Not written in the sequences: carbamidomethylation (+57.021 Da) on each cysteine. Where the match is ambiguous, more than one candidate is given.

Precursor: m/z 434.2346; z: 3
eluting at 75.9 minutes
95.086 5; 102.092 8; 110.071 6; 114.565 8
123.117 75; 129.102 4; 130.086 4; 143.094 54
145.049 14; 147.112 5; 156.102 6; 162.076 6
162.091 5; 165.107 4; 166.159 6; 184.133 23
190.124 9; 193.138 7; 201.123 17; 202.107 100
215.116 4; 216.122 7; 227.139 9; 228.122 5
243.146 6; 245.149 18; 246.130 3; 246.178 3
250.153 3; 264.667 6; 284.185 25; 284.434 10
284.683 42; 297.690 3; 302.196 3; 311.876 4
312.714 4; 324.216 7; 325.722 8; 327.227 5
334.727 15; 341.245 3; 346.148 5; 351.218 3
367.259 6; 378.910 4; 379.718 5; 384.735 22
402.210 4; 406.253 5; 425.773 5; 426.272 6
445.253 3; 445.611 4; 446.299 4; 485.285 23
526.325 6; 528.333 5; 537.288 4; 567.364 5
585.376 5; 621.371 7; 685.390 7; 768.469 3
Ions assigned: none made
What it could be: unidentified

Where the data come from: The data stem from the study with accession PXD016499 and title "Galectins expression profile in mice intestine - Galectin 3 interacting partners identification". Source organism: Mus musculus. The study asks whether glycolipid- and galectin-driven (GL-Lect) endocytosis operates in mouse intestinal enterocytes. Galectins in jejunum enterocyte lysates were enriched with lactose beads and identified by MS. His-tagged galectin-3 bound to jejunum (versus PBS alone) was pulled down with Ni-NTA to identify its binding partners. Conditions of this sample: strain: C57BL/6; material: jejunum enterocytes. The digest was prepared with trypsin. Fragmentation technique: HCD.